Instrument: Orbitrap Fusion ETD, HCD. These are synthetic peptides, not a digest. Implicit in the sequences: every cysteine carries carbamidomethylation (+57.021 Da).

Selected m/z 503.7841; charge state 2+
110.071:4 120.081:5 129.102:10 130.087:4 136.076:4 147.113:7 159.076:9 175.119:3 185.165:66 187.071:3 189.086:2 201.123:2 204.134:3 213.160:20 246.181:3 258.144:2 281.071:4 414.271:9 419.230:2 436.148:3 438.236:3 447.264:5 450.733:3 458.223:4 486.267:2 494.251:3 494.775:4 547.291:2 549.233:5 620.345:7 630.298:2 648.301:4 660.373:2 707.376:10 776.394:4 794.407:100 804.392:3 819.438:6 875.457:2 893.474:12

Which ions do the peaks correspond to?
147.113 (y1), 246.181 (y2), 620.345 (y5), 707.376 (y6), 794.407 (y7), 893.474 (y8), 213.160 (b2), 648.301 (b6), 129.102 (y1-H2O), 130.087 (y1-NH3), 776.394 (y7-H2O), 875.457 (y8-H2O), 438.236 (y8-H2O^2), 185.165 (a2), 494.775 (p-H2O^2), 189.086 (internal ST), 436.148 (internal SSTC)

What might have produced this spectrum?
LVSSTCIVK, secure

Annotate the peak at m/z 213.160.
The m/z 213.160 peak is b2, meaning the first 2 residues (LV), charge 1+.